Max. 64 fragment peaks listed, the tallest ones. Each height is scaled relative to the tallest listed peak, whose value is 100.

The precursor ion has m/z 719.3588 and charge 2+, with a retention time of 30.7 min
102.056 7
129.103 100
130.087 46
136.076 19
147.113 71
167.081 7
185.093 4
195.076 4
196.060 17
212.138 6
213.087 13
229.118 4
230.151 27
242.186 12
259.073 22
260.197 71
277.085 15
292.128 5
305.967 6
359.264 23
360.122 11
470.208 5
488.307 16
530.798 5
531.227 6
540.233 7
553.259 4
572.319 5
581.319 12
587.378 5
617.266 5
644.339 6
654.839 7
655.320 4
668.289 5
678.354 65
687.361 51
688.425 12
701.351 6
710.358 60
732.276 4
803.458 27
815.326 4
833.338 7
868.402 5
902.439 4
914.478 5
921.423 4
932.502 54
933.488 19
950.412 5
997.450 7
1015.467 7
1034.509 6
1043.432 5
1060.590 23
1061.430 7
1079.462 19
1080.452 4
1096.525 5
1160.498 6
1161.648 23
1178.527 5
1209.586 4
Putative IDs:
- EM[+15.9949]TKEDTVEVLK: very strong, 99%
Chemical formula: C60H104N14O24S
Calculated monoisotopic mass: 1436.7069 Da
Cleavages seen: 11 of 11
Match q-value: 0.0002
Protein: 5-nitroimidazole antibiotic resistance protein (CD630_14590, Q18BX7)
Residues: 11-22
Neutral mass: 1436.703 Da
Order not shown by the fragments: none
Matched peaks: a1 102.056, y1-H2O 129.103, y1-NH3 130.087, y1 147.113, int. TK-H2O 212.138, b2-CH4SO 213.087, int. VE 229.118, int. TK 230.151, y2-H2O 242.186, b2-H2O 259.073, y2 260.197, b2 277.085, y3 359.264, b3-H2O 360.122, y4 488.307, y9(2+) 530.798, b9-H2O(2+) 531.227, b9(2+) 540.233, y10-H2O(2+) 572.319, y10(2+) 581.319, y5 587.378, b5-H2O 617.266, y11(2+) 654.839, prec-CH4SO(2+) 687.361, y6 688.425, prec-H2O(2+) 710.358, y7 803.458, b7-H2O 833.338, y8-H2O 914.478, y8 932.502, b8 950.412, y9 1060.590, b9 1079.462, y10 1161.648, b10 1178.527

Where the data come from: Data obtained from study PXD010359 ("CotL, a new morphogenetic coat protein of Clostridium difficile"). Sample from Clostridioides difficile 630. Sample conditions: strain: 630; material: spores; extract: total spore proteins, urea 8 M. The proteins underwent trypsin digestion. Setup: Q Exactive HF, HCD.